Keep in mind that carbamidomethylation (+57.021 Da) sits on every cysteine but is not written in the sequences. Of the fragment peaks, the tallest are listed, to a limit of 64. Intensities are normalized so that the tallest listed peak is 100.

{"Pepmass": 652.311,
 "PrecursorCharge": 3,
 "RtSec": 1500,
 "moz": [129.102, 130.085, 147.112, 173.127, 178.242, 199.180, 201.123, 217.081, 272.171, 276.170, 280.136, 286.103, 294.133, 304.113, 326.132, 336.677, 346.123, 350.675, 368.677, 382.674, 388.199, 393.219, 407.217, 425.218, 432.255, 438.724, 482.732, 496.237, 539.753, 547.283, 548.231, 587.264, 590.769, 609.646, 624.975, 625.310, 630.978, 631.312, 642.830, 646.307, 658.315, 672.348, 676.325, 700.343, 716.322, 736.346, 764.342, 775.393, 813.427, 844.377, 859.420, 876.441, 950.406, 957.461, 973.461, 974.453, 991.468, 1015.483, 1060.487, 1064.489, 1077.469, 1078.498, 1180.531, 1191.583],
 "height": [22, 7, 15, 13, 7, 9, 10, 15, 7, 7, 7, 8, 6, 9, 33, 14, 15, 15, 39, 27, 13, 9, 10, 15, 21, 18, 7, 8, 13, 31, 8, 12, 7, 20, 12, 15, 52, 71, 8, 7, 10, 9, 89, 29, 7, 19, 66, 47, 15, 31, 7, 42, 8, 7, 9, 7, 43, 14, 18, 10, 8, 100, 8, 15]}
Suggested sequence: AM[Oxidation]REM[Oxidation]ILSDTVEDREK (99%)
Molecular formula: C78H135N23O31S2
Theoretical neutral mass: 1953.9136 Da
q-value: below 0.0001
Neutral mass: 1953.911 Da
Interpreted peaks: {"1078.498": "y9", "676.325": "y5", "631.312": "parent-CH4SO+++ 13C", "764.342": "b6", "630.978": "parent-CH4SO+++", "775.393": "y6", "991.468": "y8", "876.441": "y7", "326.132": "b5++", "547.283": "y4", "700.343": "b6-CH4SO", "382.674": "b6++", "129.102": "y1-H2O", "432.255": "y3", "736.346": "a6", "438.724": "y7++", "1060.487": "y9-H2O", "217.081": "internal DT", "147.112": "y1", "813.427": "b7-CH4SO", "1191.583": "y10", "1015.483": "b9-CH4SO", "388.199": "y6++", "173.127": "internal LS-CO", "539.753": "y9++", "201.123": "internal LS", "658.315": "y5-H2O", "973.461": "y8-H2O", "304.113": "internal SDT", "496.237": "y8++", "1180.531": "b10", "286.103": "internal SDT-H2O", "590.769": "b10++", "859.420": "b7-H2O", "482.732": "b8++", "130.085": "y1-NH3", "646.307": "parent-H2O+++"}

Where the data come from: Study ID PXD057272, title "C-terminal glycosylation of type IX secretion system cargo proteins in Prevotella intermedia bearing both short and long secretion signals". Taxon: Prevotella intermedia ATCC 25611 = DSM 20706. Sample conditions: strain: ATCC 25611; medium: brain-heart infusion and tryptic soy broth with hemin, vitamin K and cysteine; time: 24 h growth. The protease here was trypsin. Measurements were performed with Orbitrap Fusion Lumos as the instrument.